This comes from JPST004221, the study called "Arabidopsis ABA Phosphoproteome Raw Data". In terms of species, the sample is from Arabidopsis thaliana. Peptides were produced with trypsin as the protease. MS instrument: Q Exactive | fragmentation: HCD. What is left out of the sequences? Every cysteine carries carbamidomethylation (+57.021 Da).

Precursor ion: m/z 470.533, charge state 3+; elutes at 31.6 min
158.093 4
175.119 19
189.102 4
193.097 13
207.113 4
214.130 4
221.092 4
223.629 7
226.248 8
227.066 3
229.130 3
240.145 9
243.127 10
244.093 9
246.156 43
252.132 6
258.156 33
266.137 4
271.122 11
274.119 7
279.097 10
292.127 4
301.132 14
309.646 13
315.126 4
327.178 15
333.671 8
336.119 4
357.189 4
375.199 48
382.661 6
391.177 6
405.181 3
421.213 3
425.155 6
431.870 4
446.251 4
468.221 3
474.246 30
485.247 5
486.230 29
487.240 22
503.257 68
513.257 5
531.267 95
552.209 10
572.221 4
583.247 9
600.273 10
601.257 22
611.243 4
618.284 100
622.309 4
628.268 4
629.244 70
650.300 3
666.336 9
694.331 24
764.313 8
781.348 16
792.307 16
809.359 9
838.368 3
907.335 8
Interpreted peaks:
y(1)-NH3+: 158.093
y(1)+: 175.119
int GY-CO: 193.097
int GY: 221.092
y(2)-NH3+: 229.130
b(2)-H2O+: 240.145
y(4)-H2O++: 243.127
int DQ: 244.093
y(2)+: 246.156
y(4)++: 252.132
b(2)+: 258.156
b(5)-H3PO4++: 266.137
int YD: 279.097
y(5)-NH3++: 301.132
y(5)++: 309.646
b(5)++: 315.126
b(3)-H3PO4+: 327.178
int GYD: 336.119
y(3)-H2O+: 357.189
y(3)+: 375.199
y(6)-NH3++: 382.661
y(6)++: 391.177
b(7)-H3PO4++: 405.181
b(3)+: 425.155
b(4)-H3PO4+: 474.246
y(4)-H2O+: 485.247
y(4)-NH3+: 486.230
y(4)+: 503.257
b(5)-H3PO4+: 531.267
b(4)+: 572.221
y(5)-H2O+: 600.273
y(5)-NH3+: 601.257
y(5)+: 618.284
b(5)+: 629.244
b(6)-H3PO4+: 694.331
a(6)+: 764.313
y(6)+: 781.348
b(6)+: 792.307
b(7)-H3PO4+: 809.359
y(7)+: 838.368
b(7)+: 907.335
Peptide matches:
1. RTS[Phospho]FGYDQEAR [highly likely]
2. RT[Phospho]SFGYDQEAR [less likely]
Too few site-determining ions to place the modification firmly.
Modified residues: phosphorylation on S3
Calculated monoisotopic mass: 1408.5773 Da
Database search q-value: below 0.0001
Measured neutral mass: 1408.577 Da
Order taken from the database: R1-T2